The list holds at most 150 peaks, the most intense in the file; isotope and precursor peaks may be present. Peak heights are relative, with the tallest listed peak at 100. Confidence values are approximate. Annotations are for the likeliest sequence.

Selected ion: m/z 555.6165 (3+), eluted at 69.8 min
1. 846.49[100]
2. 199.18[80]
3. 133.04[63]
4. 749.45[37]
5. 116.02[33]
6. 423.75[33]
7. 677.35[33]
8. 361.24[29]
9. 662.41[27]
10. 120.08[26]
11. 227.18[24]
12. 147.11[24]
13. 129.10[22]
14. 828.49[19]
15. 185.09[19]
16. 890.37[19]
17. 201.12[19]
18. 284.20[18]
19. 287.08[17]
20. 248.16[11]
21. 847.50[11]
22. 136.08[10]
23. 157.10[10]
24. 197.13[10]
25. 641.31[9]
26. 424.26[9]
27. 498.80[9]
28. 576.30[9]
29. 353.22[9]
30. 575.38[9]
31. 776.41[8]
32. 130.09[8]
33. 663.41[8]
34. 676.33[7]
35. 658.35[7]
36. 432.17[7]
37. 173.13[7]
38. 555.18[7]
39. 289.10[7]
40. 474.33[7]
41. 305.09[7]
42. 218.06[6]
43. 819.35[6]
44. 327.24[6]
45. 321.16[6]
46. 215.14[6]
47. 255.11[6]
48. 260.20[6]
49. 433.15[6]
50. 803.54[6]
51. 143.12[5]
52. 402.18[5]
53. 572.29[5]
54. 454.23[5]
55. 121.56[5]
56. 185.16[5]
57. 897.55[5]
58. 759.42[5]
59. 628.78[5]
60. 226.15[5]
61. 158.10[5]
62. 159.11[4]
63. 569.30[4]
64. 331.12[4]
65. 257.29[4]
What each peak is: 147.11 y1, 260.20 y2, 361.24 y3, 474.33 y4, 575.38 y5, 662.41 y6, 749.45 y7, 846.49 y8, 423.75 y8 2+, 227.18 b2, 284.20 b3, 572.29 b6, 819.35 b8, 129.10 y1-H2O, 130.09 y1-NH3, 828.49 y8-H2O, 641.31 b7-H2O, 199.18 a2, 157.10 internal-PS-CO, 185.09 internal-PS, 197.13 internal-TI-H2O, 215.14 internal-TI, 218.06 internal-C(+57.02)G, 287.08 internal-C(+57.02)GS-H2O, 289.10 internal-GAC(+57.02), 305.09 internal-C(+57.02)GS, 402.18 internal-LGAC(+57.02), 133.04 immonium C(cam), 424.26 y8 2+ isotope, 663.41 y6 isotope, 847.50 y8 isotope
Call: LLGAC(+57.02)GSC(+57.02)PSSTITLK
How sure: 99%
Mods: carbamidomethylation on C5 and carbamidomethylation on C8
Molecular formula: C69H121N19O24S2
Theoretical neutral mass: 1663.8273 Da
Bonds covered: 11 of 15
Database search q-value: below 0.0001
Source protein: Putative nitrogen fixation protein YutI (yutI, O32119)
Location: 75-90
Neutral mass: 1663.828 Da
Residues the ladder does not order: A4-G6, S7-C8

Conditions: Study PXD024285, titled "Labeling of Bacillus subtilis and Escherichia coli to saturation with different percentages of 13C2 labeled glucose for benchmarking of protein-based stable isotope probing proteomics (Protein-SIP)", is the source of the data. The study covers Escherichia coli and Bacillus subtilis subsp. subtilis 6051-HGW. Proteolytic enzyme: trypsin. Instrument = Q Exactive Plus; fragmentation = HCD.